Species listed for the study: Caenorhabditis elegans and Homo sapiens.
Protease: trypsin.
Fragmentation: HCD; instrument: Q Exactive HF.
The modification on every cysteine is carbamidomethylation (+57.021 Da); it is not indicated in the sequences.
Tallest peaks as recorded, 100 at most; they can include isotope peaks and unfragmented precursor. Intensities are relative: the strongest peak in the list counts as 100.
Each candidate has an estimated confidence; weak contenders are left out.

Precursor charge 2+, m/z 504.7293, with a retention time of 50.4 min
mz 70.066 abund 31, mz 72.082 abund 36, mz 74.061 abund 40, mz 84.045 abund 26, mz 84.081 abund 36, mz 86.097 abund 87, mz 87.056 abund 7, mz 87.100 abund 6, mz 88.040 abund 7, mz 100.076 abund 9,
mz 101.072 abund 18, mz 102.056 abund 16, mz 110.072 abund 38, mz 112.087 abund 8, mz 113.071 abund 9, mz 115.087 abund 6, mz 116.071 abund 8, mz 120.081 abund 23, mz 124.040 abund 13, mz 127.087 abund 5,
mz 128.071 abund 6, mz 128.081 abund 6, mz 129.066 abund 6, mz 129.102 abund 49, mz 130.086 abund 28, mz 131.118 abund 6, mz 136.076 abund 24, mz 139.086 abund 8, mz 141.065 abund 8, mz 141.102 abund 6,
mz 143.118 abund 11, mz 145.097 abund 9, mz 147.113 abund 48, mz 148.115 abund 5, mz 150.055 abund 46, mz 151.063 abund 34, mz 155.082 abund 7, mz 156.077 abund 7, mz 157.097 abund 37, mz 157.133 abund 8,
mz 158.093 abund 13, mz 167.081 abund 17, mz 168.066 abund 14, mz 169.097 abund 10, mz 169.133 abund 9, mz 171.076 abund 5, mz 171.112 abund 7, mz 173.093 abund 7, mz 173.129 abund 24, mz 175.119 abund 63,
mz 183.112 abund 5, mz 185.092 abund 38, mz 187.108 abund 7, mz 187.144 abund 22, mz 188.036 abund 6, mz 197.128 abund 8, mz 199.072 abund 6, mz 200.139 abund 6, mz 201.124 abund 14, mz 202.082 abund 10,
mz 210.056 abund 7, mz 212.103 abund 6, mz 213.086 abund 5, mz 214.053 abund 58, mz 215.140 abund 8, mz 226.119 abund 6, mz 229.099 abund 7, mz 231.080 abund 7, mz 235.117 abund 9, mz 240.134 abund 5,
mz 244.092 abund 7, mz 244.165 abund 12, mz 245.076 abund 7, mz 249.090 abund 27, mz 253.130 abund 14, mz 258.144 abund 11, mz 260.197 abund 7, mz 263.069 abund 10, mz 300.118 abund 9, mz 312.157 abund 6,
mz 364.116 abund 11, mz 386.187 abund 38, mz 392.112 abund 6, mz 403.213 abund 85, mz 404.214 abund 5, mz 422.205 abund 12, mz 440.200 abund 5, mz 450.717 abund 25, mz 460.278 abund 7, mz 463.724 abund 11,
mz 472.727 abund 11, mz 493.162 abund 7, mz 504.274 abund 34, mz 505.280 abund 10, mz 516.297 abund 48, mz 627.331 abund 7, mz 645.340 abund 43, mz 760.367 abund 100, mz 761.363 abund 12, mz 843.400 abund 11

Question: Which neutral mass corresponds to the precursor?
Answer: First m/z − 1.00728, then × 2: 1007.444 Da.

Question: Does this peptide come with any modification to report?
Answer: Yes, modified as follows: oxidation on M2.

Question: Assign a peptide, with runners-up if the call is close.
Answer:
1) TM[+15.9949]DELPMR: firm, 99%

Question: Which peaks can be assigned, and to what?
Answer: 70.066 P immonium, 74.061 a1, 84.045 E-H2O immonium, 86.097 L/I immonium, 87.100 L/I immonium 13C, 88.040 D immonium, 102.056 E immonium, 112.087 R-NH3 immonium, 158.093 y1-NH3, 175.119 y1, 185.092 b2-CH4SO, 231.080 b2-H2O, 249.090 b2, 300.118 b3-CH4SO, 364.116 b3, 386.187 y3-NH3, 392.112 int(M[+15.9949]DE), 403.213 y3, 404.214 y3 13C, 472.727 prec-CH4SO++, 493.162 b4, 516.297 y4, 627.331 y5-H2O, 645.340 y5, 760.367 y6, 843.400 y7-CH4SO

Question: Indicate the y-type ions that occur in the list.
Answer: y1, y3, y4, y5 and y6.

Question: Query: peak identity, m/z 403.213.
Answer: What appears at m/z 403.213 is y3, namely the last 3 residues (PMR), charge 1+.

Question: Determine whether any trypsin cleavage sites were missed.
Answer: It has none.

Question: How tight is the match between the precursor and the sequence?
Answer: Compared with the calculated m/z (504.7281), the error amounts to +2.4 ppm.